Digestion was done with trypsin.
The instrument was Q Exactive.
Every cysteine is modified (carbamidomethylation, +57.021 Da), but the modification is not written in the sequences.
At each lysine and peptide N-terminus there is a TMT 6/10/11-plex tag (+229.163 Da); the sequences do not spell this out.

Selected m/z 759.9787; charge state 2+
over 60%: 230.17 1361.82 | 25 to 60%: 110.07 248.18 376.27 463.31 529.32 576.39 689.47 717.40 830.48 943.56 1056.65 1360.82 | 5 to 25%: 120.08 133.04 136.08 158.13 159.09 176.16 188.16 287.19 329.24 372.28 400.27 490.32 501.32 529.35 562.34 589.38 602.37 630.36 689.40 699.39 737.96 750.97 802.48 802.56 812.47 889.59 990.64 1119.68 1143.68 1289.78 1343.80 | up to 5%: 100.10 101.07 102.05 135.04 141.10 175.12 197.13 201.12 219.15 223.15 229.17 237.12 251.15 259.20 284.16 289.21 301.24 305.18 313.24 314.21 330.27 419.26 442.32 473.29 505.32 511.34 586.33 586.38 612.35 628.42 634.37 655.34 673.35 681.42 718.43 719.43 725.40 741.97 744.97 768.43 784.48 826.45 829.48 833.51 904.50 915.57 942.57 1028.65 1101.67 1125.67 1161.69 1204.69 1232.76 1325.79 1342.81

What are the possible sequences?
GLETSIILSK (prob. 99%)

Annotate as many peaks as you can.
376.27	y(1)
463.31	y(2)
576.39	y(3)
689.47	y(4)
802.56	y(5)
889.59	y(6)
990.64	y(7)
1119.68	y(8)
1232.76	y(9)
287.19	b(1)
400.27	b(2)
529.32	b(3)
630.36	b(4)
717.40	b(5)
830.48	b(6)
943.56	b(7)
1056.65	b(8)
1143.68	b(9)
1101.67	y(8)-H2O
612.35	b(4)-H2O
699.39	b(5)-H2O
812.47	b(6)-H2O
1125.67	b(9)-H2O
259.20	a(1)
372.28	a(2)
501.32	a(3)
602.37	a(4)
689.40	a(5)
802.48	a(6)
915.57	a(7)
1028.65	a(8)
750.97	precursor-H2O++
201.12	internal-SI
314.21	internal-SII
102.05	immonium E
230.17	tag ion

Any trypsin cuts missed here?
No missed cleavages.

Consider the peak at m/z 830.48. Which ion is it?
m/z 830.48 is labelled b(6), which refers to the first 6 residues (GLETSI), charge 1+.

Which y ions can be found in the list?
y1, y2, y3, y4, y5, y6, y7, y8 and y9.

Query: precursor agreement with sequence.
The m/z should be 759.9790 in theory, so the error is -0.4 ppm.